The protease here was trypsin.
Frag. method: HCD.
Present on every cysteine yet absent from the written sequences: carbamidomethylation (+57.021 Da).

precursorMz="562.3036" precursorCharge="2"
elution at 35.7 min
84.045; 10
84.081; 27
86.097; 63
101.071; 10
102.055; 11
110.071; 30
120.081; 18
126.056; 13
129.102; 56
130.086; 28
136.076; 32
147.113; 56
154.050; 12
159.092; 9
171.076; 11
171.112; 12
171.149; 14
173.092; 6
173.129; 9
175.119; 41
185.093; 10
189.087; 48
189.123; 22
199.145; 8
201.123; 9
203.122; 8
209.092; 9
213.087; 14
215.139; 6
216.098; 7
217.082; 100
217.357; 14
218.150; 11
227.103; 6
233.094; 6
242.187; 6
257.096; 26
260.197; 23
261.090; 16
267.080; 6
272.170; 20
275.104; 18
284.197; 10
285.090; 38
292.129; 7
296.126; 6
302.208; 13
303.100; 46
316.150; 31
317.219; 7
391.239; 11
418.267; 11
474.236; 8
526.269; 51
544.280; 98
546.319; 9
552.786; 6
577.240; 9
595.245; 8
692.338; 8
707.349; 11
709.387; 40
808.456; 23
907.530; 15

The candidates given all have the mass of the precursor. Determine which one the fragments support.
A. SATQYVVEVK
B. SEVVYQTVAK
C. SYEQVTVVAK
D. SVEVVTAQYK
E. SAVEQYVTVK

Candidate B, SEVVYQTVAK. Matched b and y ions per candidate: 1 for A, 10 for B, 3 for C, 4 for D and 1 for E.

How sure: 99%
Peaks accounted for:
217.08	b2
147.11	y1
129.10	y1-H2O
189.09	a2
709.39	y6
136.08	imm Y
316.15	b3
130.09	y1-NH3
84.08	imm K-NH3
808.46	y7
907.53	y8
218.15	y2
418.27	y4
102.06	imm E
101.07	imm Q
84.05	imm E-H2O
546.32	y5
201.12	y2-NH3
317.22	y3